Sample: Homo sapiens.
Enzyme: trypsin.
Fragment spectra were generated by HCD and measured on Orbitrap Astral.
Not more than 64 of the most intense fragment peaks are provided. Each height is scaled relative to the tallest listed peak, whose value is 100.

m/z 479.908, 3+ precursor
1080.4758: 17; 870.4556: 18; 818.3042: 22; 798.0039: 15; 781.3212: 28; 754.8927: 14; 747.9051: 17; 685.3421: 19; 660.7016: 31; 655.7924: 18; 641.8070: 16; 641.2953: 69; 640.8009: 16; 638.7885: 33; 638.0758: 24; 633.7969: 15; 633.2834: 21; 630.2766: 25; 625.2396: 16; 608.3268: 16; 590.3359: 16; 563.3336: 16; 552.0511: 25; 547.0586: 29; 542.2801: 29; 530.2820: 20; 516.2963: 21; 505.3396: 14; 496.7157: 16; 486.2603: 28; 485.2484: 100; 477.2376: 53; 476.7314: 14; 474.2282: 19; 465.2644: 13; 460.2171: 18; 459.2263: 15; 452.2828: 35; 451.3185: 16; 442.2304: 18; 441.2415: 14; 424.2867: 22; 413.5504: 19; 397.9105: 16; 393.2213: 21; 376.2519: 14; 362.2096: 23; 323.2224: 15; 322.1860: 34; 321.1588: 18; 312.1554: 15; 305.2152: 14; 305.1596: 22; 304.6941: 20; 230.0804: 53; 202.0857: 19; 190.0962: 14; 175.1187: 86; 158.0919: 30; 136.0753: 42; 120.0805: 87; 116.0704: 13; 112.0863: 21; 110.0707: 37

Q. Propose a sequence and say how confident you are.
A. [TMTpro]-FRDDDYFR
Probability: 0.99
Next best: -

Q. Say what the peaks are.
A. 112.0863 -> R-NH3 immonium, 120.0805 -> F immonium, 136.0753 -> Y immonium, 158.0919 -> y1-NH3, 175.1187 -> y1, 304.6941 -> b2²⁺, 305.1596 -> y2-NH3, 305.2152 -> intact tag, 322.1860 -> y2, 362.2096 -> b3²⁺, 424.2867 -> a1, 452.2828 -> b1, 474.2282 -> precursor-NH3³⁺, 477.2376 -> b5²⁺, 485.2484 -> y3

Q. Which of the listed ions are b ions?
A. b1, b2, b3 and b5.

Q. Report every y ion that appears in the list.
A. y1, y2 and y3.